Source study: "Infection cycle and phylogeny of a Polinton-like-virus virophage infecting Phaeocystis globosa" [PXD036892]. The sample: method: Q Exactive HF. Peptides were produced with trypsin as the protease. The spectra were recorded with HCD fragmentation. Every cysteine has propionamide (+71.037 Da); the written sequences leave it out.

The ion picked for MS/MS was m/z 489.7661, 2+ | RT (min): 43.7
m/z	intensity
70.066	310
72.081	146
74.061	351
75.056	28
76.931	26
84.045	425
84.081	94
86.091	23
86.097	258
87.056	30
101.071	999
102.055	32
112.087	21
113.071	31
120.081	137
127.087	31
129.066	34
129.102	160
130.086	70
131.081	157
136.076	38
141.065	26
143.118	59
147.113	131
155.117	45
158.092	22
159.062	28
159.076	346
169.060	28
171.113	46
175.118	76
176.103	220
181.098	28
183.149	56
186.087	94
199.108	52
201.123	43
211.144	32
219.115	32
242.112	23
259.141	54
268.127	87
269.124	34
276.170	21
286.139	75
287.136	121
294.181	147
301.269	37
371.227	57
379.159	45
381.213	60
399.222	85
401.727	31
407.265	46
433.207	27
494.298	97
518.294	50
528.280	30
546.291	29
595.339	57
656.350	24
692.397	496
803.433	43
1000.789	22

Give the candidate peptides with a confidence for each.
TGQPTSLFK [99%]

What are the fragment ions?
- 70.066: Imm-P
- 74.061: a1
- 84.045: Imm-Q-NH3
- 84.081: Imm-K-NH3
- 86.097: Imm-L/I
- 101.071: Imm-Q
- 120.081: Imm-F
- 129.102: y1-H2O
- 130.086: y1-NH3
- 131.081: a2
- 141.065: b2-H2O
- 147.113: y1
- 158.092: internal-GQ-CO
- 159.076: b2
- 171.113: internal-PT-CO
- 181.098: internal-PT-H2O
- 186.087: internal-GQ
- 199.108: internal-PT
- 201.123: internal-SL
- 259.141: a3
- 268.127: internal-PTS-H2O
- 269.124: b3-H2O
- 276.170: y2-H2O
- 286.139: internal-PTS
- 287.136: b3
- 294.181: y2
- 399.222: internal-PTSL
- 401.727: y7-H2O 2+
- 407.265: y3
- 494.298: y4
- 546.291: internal-PTSLF
- 595.339: y5
- 692.397: y6
- 803.433: y7-NH3

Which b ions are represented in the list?
b2 and b3.